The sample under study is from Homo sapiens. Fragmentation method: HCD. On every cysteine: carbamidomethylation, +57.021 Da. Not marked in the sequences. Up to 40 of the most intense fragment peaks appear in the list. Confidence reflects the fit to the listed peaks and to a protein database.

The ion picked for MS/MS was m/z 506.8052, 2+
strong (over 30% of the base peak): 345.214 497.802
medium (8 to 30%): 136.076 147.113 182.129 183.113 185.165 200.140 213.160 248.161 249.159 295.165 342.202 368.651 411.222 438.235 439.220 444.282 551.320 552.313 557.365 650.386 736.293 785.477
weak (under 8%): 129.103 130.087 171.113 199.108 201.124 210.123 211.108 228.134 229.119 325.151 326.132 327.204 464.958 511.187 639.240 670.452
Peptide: QVDLLVPTK (99%)
Mods: none
Intensity explained: 71%
Bonds covered: 7 of 8
Protein: EGF-like repeat and discoidin I-like domain-containing protein 3 (EDIL3, O43854)
Order not fixed by the main ion series: Q1-V2
Peak identities: y1 (147.113) | y2 (248.161) | y3 (345.214) | y4 (444.282) | y5 (557.365) | y6 (670.452) | y7 (785.477) | b2 (228.134) | y1-H2O (129.103) | y1-NH3 (130.087) | y3-H2O (327.204) | b2-H2O (210.123) | b2-NH3 (211.108) | b3-H2O (325.151) | b3-NH3 (326.132) | b4-H2O (438.235) | b4-NH3 (439.220) | b5-H2O (551.320) | b6-H2O (650.386) | a2 (200.140) | precursor-H2O(2+) (497.802) | int(PT-CO) (171.113) | int(LV-CO) (185.165) | int(PT) (199.108) | int(DL-CO) (201.124) | int(LV) (213.160) | int(DL) (229.119) | int(DLL) (342.202)